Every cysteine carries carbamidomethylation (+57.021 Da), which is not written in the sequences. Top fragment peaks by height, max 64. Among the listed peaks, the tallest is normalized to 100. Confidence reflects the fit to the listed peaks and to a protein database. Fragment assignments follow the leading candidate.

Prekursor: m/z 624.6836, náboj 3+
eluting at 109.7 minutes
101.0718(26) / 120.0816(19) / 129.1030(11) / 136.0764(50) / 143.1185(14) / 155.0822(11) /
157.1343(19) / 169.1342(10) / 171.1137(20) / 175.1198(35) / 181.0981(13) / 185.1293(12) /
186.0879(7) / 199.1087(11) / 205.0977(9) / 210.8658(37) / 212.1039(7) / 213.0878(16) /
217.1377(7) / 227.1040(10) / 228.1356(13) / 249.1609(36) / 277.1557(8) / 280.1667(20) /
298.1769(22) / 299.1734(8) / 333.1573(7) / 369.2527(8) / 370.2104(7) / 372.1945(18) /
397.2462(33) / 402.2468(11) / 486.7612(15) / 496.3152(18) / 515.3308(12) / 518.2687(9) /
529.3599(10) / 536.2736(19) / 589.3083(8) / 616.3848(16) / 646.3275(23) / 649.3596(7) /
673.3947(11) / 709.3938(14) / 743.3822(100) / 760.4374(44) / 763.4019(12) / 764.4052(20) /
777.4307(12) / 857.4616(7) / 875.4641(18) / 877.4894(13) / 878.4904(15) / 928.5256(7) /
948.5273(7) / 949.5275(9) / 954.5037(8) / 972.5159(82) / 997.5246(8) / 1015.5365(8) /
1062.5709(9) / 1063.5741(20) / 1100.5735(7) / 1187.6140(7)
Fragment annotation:
- 175.1198: y1
- 402.2468: y3
- 515.3308: y4
- 616.3848: y5
- 760.4374: y7
- 875.4641: y8
- 972.5159: y9
- 486.7612: y9++
- 1100.5735: y10
- 277.1557: b2
- 673.3947: b6
- 954.5037: y9-H2O
- 249.1609: a2
- 280.1667: PTV-H2O internal
- 298.1769: PTV internal
- 397.2462: PTVV internal
- 496.3152: PTVVV internal
- 101.0718: Imm-Q
- 136.0764: Imm-Y
Peptide: LYPTVVVQPDGSTINIR, very strong, 99%
Chemical formula: C84H138N22O26 | Precursor mass error: +7.3 ppm | Explained intensity: 43% | Cleavages seen: 10 of 16 | Neutral mass: 1871.029 Da | Order not fixed by the main ion series: L1-Y2, P3-V6, G11-S12, N15-I16

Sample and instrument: The sample was obtained from Drosophila melanogaster. Digestion protease: trypsin. The method of fragmentation was HCD.